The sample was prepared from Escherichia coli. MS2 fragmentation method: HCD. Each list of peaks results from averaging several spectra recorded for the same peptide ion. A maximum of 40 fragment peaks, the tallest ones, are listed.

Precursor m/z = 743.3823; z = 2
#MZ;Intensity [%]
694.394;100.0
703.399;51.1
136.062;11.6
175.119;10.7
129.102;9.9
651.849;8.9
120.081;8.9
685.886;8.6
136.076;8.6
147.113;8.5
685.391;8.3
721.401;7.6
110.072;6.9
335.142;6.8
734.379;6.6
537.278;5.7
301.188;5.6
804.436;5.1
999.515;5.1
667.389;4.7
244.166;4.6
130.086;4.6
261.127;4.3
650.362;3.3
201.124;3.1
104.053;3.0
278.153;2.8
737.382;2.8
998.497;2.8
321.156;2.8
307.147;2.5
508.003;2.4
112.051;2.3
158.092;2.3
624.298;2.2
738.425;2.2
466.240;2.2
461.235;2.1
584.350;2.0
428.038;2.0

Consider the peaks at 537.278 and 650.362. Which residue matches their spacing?
Between the peaks lies a gap of 113.084, matching leucine or isoleucine (L/I), for which the residue mass is 113.084.

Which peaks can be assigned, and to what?
175.119,y_1 +R
466.240,y_3 +QY
537.278,y_4 +A
650.362,y_5 +L
721.401,y_6 +A
201.124,b_2 +LS
584.350,b_6
158.092,y_1-NH3
321.156,y_2-NH3
804.436,y_7-H3PO4
667.389,b_7-H3PO4
738.425,b_8-H3PO4
694.394,prec-H3PO4²⁺
734.379,prec-H2O²⁺
136.076,Y immonium

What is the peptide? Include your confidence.
LSGGIRT[Phospho]ALAQYR (near certain, 98%)

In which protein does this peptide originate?
ATP synthase subunit alpha (atpA, P0ABB0), residues 389 to 401.

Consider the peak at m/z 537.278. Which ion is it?
You are looking at y_4 at m/z 537.278, which corresponds to the last 4 residues (AQYR), charge 1+.

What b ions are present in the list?
b2 and b6.

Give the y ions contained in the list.
y1, y3, y4, y5 and y6.